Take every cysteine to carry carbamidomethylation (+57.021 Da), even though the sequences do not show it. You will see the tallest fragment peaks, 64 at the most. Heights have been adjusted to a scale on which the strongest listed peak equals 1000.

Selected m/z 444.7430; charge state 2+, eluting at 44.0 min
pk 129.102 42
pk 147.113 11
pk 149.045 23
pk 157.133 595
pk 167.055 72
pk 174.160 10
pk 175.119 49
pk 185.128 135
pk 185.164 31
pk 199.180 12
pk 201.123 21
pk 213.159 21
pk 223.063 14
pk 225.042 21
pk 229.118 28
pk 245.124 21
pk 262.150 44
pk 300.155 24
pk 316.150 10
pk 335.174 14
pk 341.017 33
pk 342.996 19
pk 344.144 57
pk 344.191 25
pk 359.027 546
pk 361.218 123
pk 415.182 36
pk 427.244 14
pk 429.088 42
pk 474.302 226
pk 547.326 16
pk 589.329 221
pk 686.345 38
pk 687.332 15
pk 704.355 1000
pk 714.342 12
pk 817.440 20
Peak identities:
175.119,y1
262.150,y2
361.218,y3
474.302,y4
589.329,y5
704.355,y6
817.440,y7
185.128,b2
300.155,b3
415.182,b4
245.124,y2-NH3
344.191,y3-NH3
686.345,y6-H2O
687.332,y6-NH3
157.133,a2
185.164,int(IV-CO)
201.123,int(ID-CO)
213.159,int(IV)
229.118,int(ID)
344.144,int(IDD)
Best candidate: AIDDIVSR [99%]
PTMs: none | Calculated mass: 887.4712 Da | Precursor error: +0.2 ppm | Intensity explained: 75% | Precursor neutral mass: 887.471 Da | Order not shown by the fragments: none

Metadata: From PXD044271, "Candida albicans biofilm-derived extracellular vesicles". Taxonomy: Candida albicans. Biofilm EVs (20 µg protein) lysed in SDS with sonication, TCA precipitated, SP3 bead cleanup, DTT/IAA, Trypsin/Lys-C digestion; nanoLC (PepMap C18) coupled to Q Exactive, data-dependent MS/MS, Mascot search against Swiss-Prot Fungi. Sample conditions: strain: SC5314; material: biofilm-derived extracellular vesicles; medium: RPMI 1640 with HEPES; time: 48 h biofilm growth. The peptides come from proteins digested with trypsin. Source instrument: Q Exactive HF.